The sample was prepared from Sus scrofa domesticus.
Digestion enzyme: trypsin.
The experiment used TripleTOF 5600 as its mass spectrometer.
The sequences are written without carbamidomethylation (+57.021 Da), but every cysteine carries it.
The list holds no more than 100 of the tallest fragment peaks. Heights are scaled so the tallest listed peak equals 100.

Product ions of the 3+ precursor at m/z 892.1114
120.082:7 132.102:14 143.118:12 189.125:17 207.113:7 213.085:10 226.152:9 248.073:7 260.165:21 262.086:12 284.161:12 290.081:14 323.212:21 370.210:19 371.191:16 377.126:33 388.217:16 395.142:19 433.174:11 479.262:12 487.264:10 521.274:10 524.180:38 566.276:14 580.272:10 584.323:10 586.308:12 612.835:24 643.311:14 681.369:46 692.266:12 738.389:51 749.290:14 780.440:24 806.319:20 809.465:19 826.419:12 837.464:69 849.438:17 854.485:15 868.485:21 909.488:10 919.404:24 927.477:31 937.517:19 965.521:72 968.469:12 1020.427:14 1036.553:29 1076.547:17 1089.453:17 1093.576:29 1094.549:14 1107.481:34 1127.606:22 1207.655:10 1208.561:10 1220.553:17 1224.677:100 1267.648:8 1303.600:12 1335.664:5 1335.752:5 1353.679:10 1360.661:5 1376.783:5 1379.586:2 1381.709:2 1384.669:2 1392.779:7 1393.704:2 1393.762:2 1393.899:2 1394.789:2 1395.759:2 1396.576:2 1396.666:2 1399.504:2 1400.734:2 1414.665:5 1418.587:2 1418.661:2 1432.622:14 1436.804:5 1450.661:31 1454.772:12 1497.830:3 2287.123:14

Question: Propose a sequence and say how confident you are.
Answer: FSCEPAGGLTSLTEPPKGPGFGVQAGL
Reliability: 99%

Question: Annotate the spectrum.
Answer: immonium F at 120.082 | y1 at 132.102 | y2 at 189.125 | a2 at 207.113 | int(SC) at 248.073 | y3 at 260.165 | int(CE-CO) at 262.086 | int(CE) at 290.081 | int(PPK) at 323.212 | y4-H2O at 370.210 | y4-NH3 at 371.191 | b3-H2O at 377.126 | y4 at 388.217 | b3 at 395.142 | b4 at 524.180 | int(PKGPGF) at 584.323 | y13²⁺ at 612.835 | b6 at 692.266 | b7 at 749.290 | b8 at 806.319 | b9 at 919.404 | b10 at 1020.427 | b11-H2O at 1089.453 | b11 at 1107.481 | y12 at 1127.606 | y13-NH3 at 1207.655 | b12 at 1220.553 | y13 at 1224.677 | b13-H2O at 1303.600 | b14-H2O at 1432.622 | b14 at 1450.661 | y15 at 1454.772 | b23 at 2287.123

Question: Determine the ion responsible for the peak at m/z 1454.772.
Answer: m/z 1454.772, ion y15, the last 15 residues (TEPPKGPGFGVQAGL), charge 1+.

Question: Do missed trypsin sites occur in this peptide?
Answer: The sequence shows 1: after K17.

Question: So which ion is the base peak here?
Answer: You are looking at y13 at m/z 1224.677, which corresponds to the last 13 residues (PPKGPGFGVQAGL), charge 1+.